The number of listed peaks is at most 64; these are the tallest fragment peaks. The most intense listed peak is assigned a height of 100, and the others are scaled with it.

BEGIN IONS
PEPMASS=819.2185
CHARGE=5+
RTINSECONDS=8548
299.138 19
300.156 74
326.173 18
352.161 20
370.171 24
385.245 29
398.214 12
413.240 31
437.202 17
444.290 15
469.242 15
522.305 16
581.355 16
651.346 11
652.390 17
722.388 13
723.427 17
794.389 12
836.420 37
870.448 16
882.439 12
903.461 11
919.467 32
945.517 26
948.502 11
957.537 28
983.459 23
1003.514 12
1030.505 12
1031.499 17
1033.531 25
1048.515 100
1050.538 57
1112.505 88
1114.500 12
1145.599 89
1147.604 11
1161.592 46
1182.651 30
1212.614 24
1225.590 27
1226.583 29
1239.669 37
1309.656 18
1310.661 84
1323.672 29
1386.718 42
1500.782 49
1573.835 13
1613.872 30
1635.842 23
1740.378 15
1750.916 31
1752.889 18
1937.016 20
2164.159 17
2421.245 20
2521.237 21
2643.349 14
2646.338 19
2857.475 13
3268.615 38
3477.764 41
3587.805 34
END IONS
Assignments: y4 (444.290) | y5 +H (581.355) | y6 +A (652.390) | y7 +A (723.427) | y9 +HP (957.537) | y11 +PQ (1182.651) | y12 +G (1239.669) | y13 +F (1386.718) | y14 +N (1500.782) | y15 +L (1613.872) | y16 +H (1750.916) | y18 +SV (1937.016) | y20 +VQ (2164.159) | y22 +QE (2421.245) | y24+++ +SH (882.439) | y31 (3477.764) | b15++ (836.420) | y32-H2O (3587.805) | b4-H2O (370.171) | b5-H2O (469.242) | internal PID (326.173)
Best match: ANTTVQPIDFFNVSHQEVQSVHLNFGPQHPAAHGVLR (confidence 90%)
Mods: none | Formula: C183H275N55O53 | Theoretical neutral mass: 4091.0514 Da | Share of listed intensity explained: 31% | Bond coverage: 16 of 36 | Observed mass: 4091.056 Da

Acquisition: Sample source (organism): Schistosoma mansoni. Experimental condition: material: male posterior third (back end); time: adult, 45 days after mouse infection; sex: male. The enzyme used for digestion was trypsin.